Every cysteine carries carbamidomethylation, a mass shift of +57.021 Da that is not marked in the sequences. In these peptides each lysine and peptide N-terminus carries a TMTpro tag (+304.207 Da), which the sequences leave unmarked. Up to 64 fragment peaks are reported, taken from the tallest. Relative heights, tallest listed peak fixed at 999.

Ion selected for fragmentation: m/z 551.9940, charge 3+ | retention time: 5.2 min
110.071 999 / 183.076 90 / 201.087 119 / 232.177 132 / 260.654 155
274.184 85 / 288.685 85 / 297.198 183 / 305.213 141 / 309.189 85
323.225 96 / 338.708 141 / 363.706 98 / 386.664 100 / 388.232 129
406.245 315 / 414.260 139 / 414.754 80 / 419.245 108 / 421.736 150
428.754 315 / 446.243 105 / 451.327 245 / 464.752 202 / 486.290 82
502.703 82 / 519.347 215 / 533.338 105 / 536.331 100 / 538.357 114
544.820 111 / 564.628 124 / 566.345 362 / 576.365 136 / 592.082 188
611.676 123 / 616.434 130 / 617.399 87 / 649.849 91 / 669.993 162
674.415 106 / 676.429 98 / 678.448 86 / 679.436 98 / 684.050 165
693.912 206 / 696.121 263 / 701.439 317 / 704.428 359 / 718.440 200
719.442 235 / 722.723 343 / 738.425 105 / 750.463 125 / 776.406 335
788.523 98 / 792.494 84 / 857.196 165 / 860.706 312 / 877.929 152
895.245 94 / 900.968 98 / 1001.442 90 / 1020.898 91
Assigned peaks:
451.327	y1
566.345	y2
679.436	y3
750.463	y4
519.347	b2
576.365	b3
704.428	b4
676.429	a4
305.213	intact tag
Best candidate: TLGQAEALDK (high)
Modified residues: only the fixed ones; Elemental formula: C60[13C]14H126N14[15N]4O23; Monoisotopic mass: 1652.9594 Da; Precursor mass error: +0.4 ppm; Explained intensity: 17%; Bond coverage: 7 of 9; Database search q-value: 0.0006; Protein match: Adenylate kinase 4, mitochondrial (AK4, P27144)

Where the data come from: The sample material stems from Homo sapiens. The protease used was trypsin. Instrument used: Orbitrap Astral. Fragmentation used: HCD.